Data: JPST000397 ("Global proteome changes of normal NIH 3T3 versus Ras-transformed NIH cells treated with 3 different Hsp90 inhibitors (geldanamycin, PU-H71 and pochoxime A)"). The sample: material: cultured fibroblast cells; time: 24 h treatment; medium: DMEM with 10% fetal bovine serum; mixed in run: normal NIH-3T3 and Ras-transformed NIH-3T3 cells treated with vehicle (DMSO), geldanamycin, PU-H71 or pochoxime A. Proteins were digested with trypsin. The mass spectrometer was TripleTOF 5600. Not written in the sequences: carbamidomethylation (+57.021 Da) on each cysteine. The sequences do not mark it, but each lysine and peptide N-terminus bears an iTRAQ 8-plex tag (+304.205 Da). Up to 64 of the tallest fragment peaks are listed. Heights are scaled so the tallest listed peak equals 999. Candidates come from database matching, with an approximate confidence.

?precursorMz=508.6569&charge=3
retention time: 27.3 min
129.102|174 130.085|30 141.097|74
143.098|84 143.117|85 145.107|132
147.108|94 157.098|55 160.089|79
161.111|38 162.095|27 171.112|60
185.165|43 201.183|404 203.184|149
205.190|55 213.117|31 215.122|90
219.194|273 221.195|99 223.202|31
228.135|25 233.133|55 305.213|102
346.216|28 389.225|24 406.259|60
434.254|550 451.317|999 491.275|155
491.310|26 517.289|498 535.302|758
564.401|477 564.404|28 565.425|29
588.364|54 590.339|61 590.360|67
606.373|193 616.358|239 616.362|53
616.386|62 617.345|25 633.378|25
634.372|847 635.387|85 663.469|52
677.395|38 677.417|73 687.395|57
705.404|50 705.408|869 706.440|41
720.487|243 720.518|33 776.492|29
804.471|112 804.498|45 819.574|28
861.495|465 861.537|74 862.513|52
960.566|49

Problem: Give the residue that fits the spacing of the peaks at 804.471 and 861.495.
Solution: The separation is 57.024, consistent with glycine (G) at residue mass 57.021.

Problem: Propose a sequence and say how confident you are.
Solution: ESILGGVLK (near certain, 99%)

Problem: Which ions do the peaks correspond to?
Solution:
451.32  y1
564.40  y2
663.47  y3
720.49  y4
434.25  b1
634.37  b3
804.47  b5
861.50  b6
960.57  b7
616.36  b3-H2O
406.26  a1
606.37  a3
129.10  int GV-CO
143.12  int LG-CO
157.10  int GV
171.11  int LG
228.14  int LGG
305.21  intact tag

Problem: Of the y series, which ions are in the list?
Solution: y1, y2, y3 and y4.

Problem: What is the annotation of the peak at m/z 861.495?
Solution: The ion observed at m/z 861.495 is b6. It represents the first 6 residues (ESILGG), charge 1+.